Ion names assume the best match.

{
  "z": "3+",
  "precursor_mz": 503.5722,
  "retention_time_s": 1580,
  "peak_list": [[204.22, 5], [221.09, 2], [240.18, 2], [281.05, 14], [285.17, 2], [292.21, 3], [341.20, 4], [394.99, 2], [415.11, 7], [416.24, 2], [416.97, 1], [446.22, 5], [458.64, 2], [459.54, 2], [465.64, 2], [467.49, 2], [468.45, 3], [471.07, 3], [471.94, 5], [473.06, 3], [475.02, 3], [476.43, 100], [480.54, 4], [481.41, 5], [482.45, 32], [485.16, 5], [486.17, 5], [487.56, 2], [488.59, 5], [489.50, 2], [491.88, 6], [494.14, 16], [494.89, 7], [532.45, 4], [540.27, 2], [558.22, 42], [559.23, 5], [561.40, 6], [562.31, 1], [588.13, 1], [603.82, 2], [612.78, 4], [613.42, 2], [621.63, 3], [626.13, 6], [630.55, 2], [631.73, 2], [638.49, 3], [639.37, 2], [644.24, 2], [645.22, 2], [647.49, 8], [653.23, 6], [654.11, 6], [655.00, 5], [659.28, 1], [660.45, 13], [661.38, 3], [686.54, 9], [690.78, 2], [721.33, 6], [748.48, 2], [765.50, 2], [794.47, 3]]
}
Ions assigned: [(204.22, "y2"), (281.05, "y5++"), (394.99, "y7++"), (476.43, "y8++"), (532.45, "b9++"), (558.22, "b5"), (559.23, "b5 iso1"), (561.40, "y5"), (562.31, "y5 iso1"), (660.45, "y6"), (661.38, "y6 iso1"), (686.54, "y12++"), (721.33, "b6")]
Shortlist:
* HM(ox)GTDYKVDIEGK (confidence 99%)
Mass error: -1.9 ppm
Share of listed intensity explained: 51%
Backbone bonds with an ion: 7 of 12
Organism: Staphylococcus aureus
Measured neutral mass: 1507.695 Da
Order not shown by the fragments: M2-D5, I10-E11, G12-K13

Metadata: The sample derives from Staphylococcus aureus subsp. aureus str. Newman. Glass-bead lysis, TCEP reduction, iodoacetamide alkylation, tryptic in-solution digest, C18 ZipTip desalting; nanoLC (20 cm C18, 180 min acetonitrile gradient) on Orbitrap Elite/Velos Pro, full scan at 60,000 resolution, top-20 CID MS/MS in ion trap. Experimental condition: strain: Newman; material: cells; medium: chemically defined medium without methionine; treatment: methionine addition after methionine deprivation; dose: 10 mM methionine; time: 60 min after methionine addition; method: Orbitrap Elite, label-free. The enzyme used for digestion was trypsin. Method used for fragmentation: CID. Fragment masses are of low resolution, good to about 0.5 m/z.